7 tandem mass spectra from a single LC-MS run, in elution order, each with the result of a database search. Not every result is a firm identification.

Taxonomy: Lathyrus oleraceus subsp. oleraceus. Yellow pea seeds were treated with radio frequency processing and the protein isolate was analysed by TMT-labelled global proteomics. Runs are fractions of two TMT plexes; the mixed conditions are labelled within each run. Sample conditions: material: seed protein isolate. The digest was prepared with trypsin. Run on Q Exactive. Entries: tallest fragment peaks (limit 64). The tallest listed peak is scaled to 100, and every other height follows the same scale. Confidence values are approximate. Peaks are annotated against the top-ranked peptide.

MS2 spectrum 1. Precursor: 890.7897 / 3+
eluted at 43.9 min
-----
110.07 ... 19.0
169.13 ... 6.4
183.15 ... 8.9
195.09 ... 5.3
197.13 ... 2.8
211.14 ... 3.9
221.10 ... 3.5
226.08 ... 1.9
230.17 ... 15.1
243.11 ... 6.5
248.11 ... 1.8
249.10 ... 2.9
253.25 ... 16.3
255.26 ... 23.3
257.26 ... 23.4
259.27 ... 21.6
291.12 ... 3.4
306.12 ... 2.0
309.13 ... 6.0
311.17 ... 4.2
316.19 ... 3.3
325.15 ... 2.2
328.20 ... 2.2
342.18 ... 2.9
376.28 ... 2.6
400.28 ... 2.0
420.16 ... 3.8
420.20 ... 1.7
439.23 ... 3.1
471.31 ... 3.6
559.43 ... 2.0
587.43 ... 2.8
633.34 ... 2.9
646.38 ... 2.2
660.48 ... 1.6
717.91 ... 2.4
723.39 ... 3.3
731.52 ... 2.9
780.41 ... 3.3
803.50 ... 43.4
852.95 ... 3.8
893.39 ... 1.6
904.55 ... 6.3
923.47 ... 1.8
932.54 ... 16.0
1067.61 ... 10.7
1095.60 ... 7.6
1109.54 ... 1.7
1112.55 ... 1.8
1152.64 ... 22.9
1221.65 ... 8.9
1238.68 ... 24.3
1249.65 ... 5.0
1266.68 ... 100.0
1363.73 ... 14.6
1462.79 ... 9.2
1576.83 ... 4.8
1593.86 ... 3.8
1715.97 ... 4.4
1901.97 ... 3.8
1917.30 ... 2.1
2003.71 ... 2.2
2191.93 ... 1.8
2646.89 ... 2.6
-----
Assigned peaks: 316.19 = y3+ | 587.43 = b1+ | 803.50 = b3+ | 932.54 = b4+ | 1095.60 = b5+ | 1152.64 = b6+ | 1266.68 = b7+ | 1363.73 = b8+ | 1462.79 = b9+ | 1576.83 = b10+ | 852.95 = b11++ | 1249.65 = b7-NH3+ | 723.39 = b9-NH3++ | 780.41 = b10-NH3++ | 1901.97 = b13-NH3+ | 1112.55 = b16-NH3++ | 559.43 = a1+ | 660.48 = a2+ | 904.55 = a4+ | 1067.61 = a5+ | 1238.68 = a7+ | 169.13 = internal PV-CO | 183.15 = internal PI-CO | 195.09 = internal HG | 197.13 = internal PV | 211.14 = internal PI | 243.11 = internal NQ | 309.13 = internal HGN | 311.17 = internal NPV | 342.18 = internal VNQ | 439.23 = internal PVNQ | 110.07 = Imm-H | 230.17 = whole tag
Peptide call: (+229.16)-K(+229.16)TDEYGNPVNQVDQHGNPIS, probability 99%
Modified residues: a TMT 6/10/11-plex tag on the N-terminus and a TMT 6/10/11-plex tag on K1
From protein: Dehydrin (KIW84_011009, A0A9D4YMF5)
Observed mass: 2669.347 Da

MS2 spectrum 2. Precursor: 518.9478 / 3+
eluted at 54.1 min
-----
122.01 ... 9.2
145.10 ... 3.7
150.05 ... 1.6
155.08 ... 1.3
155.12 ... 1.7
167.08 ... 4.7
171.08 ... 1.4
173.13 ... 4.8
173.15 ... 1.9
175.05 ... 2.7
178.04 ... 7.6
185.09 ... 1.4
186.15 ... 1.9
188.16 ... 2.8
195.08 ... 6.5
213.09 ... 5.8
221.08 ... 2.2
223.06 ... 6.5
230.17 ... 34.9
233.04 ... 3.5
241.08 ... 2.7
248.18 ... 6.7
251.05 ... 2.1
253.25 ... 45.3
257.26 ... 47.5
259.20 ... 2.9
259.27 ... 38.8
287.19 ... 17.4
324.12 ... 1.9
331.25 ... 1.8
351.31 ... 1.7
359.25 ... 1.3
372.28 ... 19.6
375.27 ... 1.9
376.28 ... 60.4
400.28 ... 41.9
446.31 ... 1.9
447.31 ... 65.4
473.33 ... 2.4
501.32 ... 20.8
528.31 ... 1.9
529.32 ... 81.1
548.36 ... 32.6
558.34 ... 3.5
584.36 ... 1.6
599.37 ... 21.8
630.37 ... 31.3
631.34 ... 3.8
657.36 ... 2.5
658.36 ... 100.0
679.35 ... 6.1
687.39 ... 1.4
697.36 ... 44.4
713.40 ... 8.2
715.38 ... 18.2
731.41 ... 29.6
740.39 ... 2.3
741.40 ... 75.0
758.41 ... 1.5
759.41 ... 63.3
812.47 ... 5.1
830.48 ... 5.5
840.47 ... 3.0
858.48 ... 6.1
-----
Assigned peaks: 376.28 = y1+ | 447.31 = y2+ | 548.36 = y3+ | 697.36 = y4+ | 287.19 = b1+ | 400.28 = b2+ | 529.32 = b3+ | 658.36 = b4+ | 759.41 = b5+ | 858.48 = b6+ | 359.25 = y1-NH3+ | 679.35 = y4-H2O+ | 741.40 = b5-H2O+ | 840.47 = b6-H2O+ | 259.20 = a1+ | 372.28 = a2+ | 501.32 = a3+ | 630.37 = a4+ | 731.41 = a5+ | 830.48 = a6+ | 223.06 = internal C[+45.9877]T-CO | 233.04 = internal C[+45.9877]T-H2O | 251.05 = internal C[+45.9877]T | 230.17 = whole tag
Peptide call: [+229.1629]-GLEETVC[+45.9877]TAK[+229.1629], probability 90%
Observed mass: 1553.822 Da

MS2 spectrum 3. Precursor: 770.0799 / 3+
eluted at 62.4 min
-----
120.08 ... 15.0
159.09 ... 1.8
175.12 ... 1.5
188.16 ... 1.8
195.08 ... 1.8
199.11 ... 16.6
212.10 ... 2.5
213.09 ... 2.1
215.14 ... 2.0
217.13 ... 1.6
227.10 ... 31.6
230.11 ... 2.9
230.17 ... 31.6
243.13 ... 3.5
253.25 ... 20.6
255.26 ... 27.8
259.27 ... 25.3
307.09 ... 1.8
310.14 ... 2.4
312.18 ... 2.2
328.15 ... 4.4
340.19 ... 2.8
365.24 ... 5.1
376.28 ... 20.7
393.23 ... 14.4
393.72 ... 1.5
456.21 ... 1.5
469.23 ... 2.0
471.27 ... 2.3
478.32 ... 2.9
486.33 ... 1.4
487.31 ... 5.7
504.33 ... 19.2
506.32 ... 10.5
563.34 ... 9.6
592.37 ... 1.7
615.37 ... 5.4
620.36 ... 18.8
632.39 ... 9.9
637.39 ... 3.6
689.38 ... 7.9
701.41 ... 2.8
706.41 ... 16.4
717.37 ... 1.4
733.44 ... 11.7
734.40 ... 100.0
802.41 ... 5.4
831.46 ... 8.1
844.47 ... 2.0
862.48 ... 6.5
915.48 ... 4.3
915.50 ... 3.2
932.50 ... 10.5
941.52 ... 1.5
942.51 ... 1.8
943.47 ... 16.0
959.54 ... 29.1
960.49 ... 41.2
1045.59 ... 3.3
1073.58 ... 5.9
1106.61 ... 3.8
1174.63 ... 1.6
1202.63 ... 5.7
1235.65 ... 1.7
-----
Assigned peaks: 376.28 = y1+ | 504.33 = y2+ | 632.39 = y3+ | 733.44 = y4+ | 862.48 = y5+ | 959.54 = y6+ | 1106.61 = y7+ | 1235.65 = y8+ | 393.23 = b1+ | 506.32 = b2+ | 563.34 = b3+ | 620.36 = b4+ | 734.40 = b5+ | 831.46 = b6+ | 960.49 = b7+ | 1073.58 = b8+ | 1202.63 = b9+ | 486.33 = y2-H2O+ | 487.31 = y2-NH3+ | 615.37 = y3-NH3+ | 844.47 = y5-H2O+ | 941.52 = y6-H2O+ | 942.51 = y6-NH3+ | 471.27 = y6-H2O++ | 717.37 = b5-NH3+ | 943.47 = b7-NH3+ | 365.24 = a1+ | 478.32 = a2+ | 592.37 = a4+ | 706.41 = a5+ | 932.50 = a7+ | 1045.59 = a8+ | 1174.63 = a9+ | 199.11 = internal PE-CO | 212.10 = internal NP | 215.14 = internal EI-CO | 227.10 = internal PE | 230.11 = internal TQ | 243.13 = internal EI | 310.14 = internal PET-H2O | 328.15 = internal PET | 340.19 = internal PEI | 456.21 = internal PETQ | 469.23 = internal PEIE | 120.08 = Imm-F | 230.17 = whole tag
Peptide call: (+229.16)-YLGGNPEIEFPETQQK(+229.16), probability 99%
Modified residues: a TMT 6/10/11-plex tag on the N-terminus and a TMT 6/10/11-plex tag on K16
Observed mass: 2307.218 Da

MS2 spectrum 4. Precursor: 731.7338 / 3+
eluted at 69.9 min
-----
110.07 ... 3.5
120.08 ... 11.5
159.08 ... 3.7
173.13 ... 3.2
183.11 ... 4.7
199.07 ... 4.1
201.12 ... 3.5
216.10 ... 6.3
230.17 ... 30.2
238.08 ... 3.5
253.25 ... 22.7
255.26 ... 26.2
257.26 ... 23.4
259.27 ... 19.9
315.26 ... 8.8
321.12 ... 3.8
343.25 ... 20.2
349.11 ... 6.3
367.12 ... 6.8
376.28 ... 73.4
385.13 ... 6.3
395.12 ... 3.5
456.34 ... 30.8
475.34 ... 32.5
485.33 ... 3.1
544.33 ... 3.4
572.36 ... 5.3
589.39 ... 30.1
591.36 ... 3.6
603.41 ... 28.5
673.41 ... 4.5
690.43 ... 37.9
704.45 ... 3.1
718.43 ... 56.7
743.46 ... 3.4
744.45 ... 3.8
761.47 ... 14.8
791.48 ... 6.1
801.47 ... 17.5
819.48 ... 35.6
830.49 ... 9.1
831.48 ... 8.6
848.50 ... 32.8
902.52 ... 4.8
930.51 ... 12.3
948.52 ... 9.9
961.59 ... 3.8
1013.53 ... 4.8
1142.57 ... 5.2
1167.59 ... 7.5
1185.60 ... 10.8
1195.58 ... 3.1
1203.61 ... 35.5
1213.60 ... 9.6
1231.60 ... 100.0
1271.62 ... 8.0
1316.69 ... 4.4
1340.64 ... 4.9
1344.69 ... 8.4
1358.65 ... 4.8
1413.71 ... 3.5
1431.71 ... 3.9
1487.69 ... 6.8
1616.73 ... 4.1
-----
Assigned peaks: no assignments
Peptide call: no confident match
Observed mass: 2192.180 Da

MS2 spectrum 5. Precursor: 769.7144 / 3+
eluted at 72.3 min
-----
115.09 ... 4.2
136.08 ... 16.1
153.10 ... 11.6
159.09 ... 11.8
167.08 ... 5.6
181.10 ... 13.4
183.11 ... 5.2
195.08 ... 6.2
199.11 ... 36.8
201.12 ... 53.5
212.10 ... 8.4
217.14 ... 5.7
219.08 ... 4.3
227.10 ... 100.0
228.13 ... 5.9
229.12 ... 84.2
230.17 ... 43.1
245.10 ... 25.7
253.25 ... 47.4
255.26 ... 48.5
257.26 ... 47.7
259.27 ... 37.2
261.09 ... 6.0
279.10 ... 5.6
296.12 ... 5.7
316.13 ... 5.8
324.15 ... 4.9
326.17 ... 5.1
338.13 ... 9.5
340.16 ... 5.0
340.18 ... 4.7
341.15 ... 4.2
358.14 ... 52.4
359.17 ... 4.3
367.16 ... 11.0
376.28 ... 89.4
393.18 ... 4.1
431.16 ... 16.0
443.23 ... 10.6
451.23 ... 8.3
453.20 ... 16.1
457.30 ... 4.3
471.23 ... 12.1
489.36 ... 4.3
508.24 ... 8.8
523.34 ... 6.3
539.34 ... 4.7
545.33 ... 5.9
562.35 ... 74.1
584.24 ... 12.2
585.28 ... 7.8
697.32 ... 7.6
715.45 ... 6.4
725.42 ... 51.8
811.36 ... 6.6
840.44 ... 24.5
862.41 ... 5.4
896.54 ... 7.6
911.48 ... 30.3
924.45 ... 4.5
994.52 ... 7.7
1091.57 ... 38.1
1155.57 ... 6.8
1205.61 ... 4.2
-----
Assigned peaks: 376.28 = y1+ | 562.35 = y2+ | 725.42 = y3+ | 840.44 = y4+ | 911.48 = y5+ | 1155.57 = y7+ | 229.12 = b2+ | 545.33 = y2-NH3+ | 994.52 = y6-CH4SO+ | 1091.57 = y7-CH4SO+ | 1205.61 = y8-CH4SO+ | 201.12 = a2+ | 316.13 = internal PM(+15.99)A | 324.15 = internal PEP | 340.18 = internal EIP | 358.14 = internal PEM | 359.17 = internal MIN | 431.16 = internal PM(+15.99)AD | 453.20 = internal PEPE | 471.23 = internal PEMI | 584.24 = internal PEPEM | 697.32 = internal PEPEMI | 136.08 = Imm-Y | 159.09 = Imm-W | 230.17 = whole tag
Peptide call: VEIPEPEMINPM(+15.99)ADYWK(+229.16), probability 50%; VEIPEPEM(+15.99)INPMADYWK(+229.16), probability 20%; VEIPEPEMINP(+15.99)MADYWK(+229.16), probability 10%
Localization is not certain.
From protein: Oil body-associated protein 2A (KIW84_015179, A0A9D5BQ22)
Observed mass: 2306.121 Da

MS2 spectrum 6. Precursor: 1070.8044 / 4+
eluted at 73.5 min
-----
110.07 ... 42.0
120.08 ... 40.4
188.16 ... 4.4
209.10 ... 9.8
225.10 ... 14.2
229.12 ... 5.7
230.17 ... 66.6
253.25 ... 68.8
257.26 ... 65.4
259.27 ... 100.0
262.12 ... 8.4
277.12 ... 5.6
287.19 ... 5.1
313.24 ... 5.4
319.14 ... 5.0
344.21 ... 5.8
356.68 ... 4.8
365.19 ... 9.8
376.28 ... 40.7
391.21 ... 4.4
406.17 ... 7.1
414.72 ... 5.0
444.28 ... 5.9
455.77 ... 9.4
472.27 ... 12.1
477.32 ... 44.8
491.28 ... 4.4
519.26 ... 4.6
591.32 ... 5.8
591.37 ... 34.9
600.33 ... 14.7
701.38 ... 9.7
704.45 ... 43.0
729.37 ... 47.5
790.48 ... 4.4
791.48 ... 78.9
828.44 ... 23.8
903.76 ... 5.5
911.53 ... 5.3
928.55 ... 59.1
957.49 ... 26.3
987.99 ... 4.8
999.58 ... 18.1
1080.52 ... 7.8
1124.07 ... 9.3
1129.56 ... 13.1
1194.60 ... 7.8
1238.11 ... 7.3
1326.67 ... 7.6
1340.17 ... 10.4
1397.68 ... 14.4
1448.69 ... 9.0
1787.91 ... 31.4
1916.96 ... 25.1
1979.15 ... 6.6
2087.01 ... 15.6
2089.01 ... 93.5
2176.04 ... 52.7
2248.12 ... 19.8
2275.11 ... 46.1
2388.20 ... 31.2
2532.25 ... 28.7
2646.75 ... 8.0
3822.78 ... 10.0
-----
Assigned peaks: 376.28 = y1+ | 477.32 = y2+ | 591.37 = y3+ | 704.45 = y4+ | 791.48 = y5+ | 928.55 = y6+ | 999.58 = y7+ | 287.19 = b1+ | 344.21 = b2+ | 472.27 = b3+ | 600.33 = b4+ | 729.37 = b5+ | 828.44 = b6+ | 957.49 = b7+ | 1787.91 = b12+ | 1916.96 = b13+ | 2089.01 = b15+ | 2176.04 = b16+ | 2275.11 = b17+ | 2388.20 = b18+ | 1194.60 = b18++ | 1238.11 = b19++ | 2532.25 = b20+ | 1340.17 = b21++ | 455.77 = y6-H2O++ | 491.28 = y7-H2O++ | 1129.56 = b17-NH3++ | 444.28 = a3+ | 701.38 = a5+ | 209.10 = internal AH | 225.10 = internal HS | 229.12 = internal EV | 262.12 = internal FN | 277.12 = internal EF | 319.14 = internal GFN | 406.17 = internal SGFN | 110.07 = Imm-H | 120.08 = Imm-F | 230.17 = whole tag
Peptide call: (+229.16)-GGQQEVESEEQK(+229.16)EGN(+0.98)SVLSGFNVEFLAHSLNTK(+229.16), probability 85%
Modified residues: a TMT 6/10/11-plex tag on the N-terminus, a TMT 6/10/11-plex tag on K12, deamidation on N15 and a TMT 6/10/11-plex tag on K33
From protein: Cupin type-1 domain-containing protein (KIW84_061704, A0A9D4W4Y0)
Observed mass: 4279.188 Da

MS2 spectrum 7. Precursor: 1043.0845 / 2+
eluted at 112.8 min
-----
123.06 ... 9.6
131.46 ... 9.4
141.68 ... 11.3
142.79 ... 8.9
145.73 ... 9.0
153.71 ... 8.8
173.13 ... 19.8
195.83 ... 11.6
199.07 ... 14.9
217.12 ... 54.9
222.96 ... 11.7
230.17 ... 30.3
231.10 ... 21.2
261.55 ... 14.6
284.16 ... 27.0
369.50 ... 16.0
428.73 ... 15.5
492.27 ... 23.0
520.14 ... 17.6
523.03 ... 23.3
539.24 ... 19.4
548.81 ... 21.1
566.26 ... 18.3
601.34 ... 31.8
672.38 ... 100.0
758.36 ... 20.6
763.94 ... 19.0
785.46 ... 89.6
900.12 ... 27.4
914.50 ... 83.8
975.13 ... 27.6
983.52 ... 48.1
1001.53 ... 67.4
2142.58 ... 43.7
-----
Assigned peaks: 217.12 = y2+ | 601.34 = b3+ | 672.38 = b4+ | 785.46 = b5+ | 914.50 = b6+ | 1001.53 = b7+ | 983.52 = b7-H2O+ | 231.10 = internal TE | 230.17 = whole tag
Peptide call: (+229.16)-LEEAIESLTEAIILNPT, probability 85%
Modified residues: a TMT 6/10/11-plex tag on the N-terminus
From protein: STI1 domain-containing protein (KIW84_042089, A0A9D4XES0)
Observed mass: 2084.154 Da